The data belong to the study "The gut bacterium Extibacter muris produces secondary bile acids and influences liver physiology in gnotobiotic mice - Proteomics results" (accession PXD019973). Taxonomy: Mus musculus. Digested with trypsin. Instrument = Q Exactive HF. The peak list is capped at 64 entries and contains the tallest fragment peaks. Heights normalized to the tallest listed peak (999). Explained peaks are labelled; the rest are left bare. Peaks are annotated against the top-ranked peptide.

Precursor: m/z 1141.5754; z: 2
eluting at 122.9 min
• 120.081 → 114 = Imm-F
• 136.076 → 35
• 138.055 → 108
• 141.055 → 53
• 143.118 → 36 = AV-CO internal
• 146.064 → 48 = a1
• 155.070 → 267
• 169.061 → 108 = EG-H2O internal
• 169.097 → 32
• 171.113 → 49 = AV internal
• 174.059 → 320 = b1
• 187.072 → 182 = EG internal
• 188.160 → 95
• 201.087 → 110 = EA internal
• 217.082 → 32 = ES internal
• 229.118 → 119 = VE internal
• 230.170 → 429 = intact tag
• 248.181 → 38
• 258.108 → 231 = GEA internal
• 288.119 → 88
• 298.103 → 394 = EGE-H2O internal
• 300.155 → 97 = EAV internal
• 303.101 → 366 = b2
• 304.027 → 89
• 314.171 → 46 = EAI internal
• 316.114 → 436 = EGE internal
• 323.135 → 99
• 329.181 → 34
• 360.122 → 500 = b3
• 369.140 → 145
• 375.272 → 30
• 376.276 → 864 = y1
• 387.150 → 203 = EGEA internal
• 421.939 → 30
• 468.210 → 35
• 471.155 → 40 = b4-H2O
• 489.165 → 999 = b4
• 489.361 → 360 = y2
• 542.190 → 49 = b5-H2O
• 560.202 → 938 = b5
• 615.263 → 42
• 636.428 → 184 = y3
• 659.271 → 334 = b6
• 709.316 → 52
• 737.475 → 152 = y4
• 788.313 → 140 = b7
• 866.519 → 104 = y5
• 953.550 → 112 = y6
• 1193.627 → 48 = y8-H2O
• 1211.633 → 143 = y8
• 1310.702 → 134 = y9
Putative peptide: (+42.01)-MEGEAVEAIVEESETFIK(+229.16)
Match confidence: fairly high
Mods: acetylation on the N-terminus and a TMT 6/10/11-plex tag on K18 | Mass error: +5.4 ppm | Share of listed intensity explained: 87% | Backbone bonds with an ion: 15 of 17 | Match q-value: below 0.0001 | Protein: Transcriptional repressor CTCF (Ctcf, Q61164) | Neutral mass: 2281.136 Da